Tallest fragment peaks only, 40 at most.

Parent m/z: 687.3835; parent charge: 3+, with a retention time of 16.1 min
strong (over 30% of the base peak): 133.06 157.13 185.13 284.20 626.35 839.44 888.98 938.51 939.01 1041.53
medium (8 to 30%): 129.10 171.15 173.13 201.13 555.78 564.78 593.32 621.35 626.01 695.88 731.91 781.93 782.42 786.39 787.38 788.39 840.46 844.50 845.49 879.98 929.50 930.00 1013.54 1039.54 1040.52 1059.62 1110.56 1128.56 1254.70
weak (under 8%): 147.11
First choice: AIVVDTAHGHSKGVLETVAR, 0.90
Modifications: none | Molecular formula: C89H150N28O28 | Calculated monoisotopic mass: 2059.1174 Da | Mass error: +5.4 ppm | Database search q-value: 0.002 | Source protein: Inosine-5'-monophosphate dehydrogenase (guaB, A0A1M6CIL3) | Residues: 245-264 | Observed mass: 2059.129 Da | Peptide ends: one end was not made by the enzyme | Residues whose order the peaks leave open: A1-I2, T6-A7, H8-H10, S11-K12, G13-R20
Peak assignments: y8 (844.50) | y10 (1059.62) | y13^2 (695.88) | y15^2 (781.93) | y16^2 (839.44) | y17^2 (888.98) | y18^2 (938.51) | y18^3 (626.01) | b2 (185.13) | b3 (284.20) | y17-H2O^2 (879.98) | y18-H2O^2 (929.50) | y18-NH3^2 (930.00) | a2 (157.13) | TV-CO internal (173.13) | TV internal (201.13) | y18^2 isotope (939.01)

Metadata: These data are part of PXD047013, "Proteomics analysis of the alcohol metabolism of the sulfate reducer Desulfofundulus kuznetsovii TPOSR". Taxon: Desulfofundulus sp. TPOSR. Conditions of this sample: strain: TPOSR (DSM 110707); genome: GCF_011393055.1; material: cells; treatment: methanol (20 mM) as electron donor; time: mid-exponential phase. Proteolytic enzyme: trypsin. Acquired on Orbitrap Exploris 480 with HCD.